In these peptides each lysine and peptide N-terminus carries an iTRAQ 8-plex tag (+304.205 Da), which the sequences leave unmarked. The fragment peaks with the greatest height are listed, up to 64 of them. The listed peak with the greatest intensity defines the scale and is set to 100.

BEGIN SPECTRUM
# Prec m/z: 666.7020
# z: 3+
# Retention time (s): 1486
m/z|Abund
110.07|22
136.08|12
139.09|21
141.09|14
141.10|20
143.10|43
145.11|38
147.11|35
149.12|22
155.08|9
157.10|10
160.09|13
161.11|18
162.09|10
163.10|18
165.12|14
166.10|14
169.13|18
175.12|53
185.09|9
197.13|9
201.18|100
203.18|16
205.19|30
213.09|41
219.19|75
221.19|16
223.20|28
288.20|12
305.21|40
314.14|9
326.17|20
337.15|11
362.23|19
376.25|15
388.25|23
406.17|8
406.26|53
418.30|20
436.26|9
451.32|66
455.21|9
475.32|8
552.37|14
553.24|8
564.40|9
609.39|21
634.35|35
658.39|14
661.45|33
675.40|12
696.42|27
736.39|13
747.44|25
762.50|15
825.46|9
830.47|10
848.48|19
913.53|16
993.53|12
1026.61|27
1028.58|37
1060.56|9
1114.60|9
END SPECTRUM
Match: TPMITPDLESGTK (0.99)
Modified residues: only the fixed ones
Chemical formula: C73[13C]14H148N20[15N]2O28S
Calculated mass: 1997.0965 Da
Share of listed intensity explained: 26%
Backbone bonds with an ion: 10 of 12
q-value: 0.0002
Observed mass: 1997.084 Da
Marked peaks:
m/z 451.32: y1
m/z 406.26: b1
m/z 305.21: cleaved tag
m/z 634.35: b3
m/z 696.42: y4
m/z 747.44: b4
m/z 609.39: y3
m/z 326.17: internal-PDL
m/z 848.48: b5
m/z 552.37: y2
m/z 830.47: b5-H2O
m/z 825.46: y5
m/z 314.14: internal-TPD
m/z 455.21: internal-PDLE
m/z 1060.56: b7
m/z 475.32: a2

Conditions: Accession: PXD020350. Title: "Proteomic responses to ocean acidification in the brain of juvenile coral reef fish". The sample material stems from Acanthochromis polyacanthus. Sample details: material: whole brain; time: juvenile, 5 weeks old; extract: protein, tryptic peptides, SCX fractionated; mixed channels: control and elevated CO2 (short-term, long-term, inter-generational) for sensitive and tolerant parental phenotypes. The sample was digested using trypsin. Mass spectrometer used: Q Exactive HF.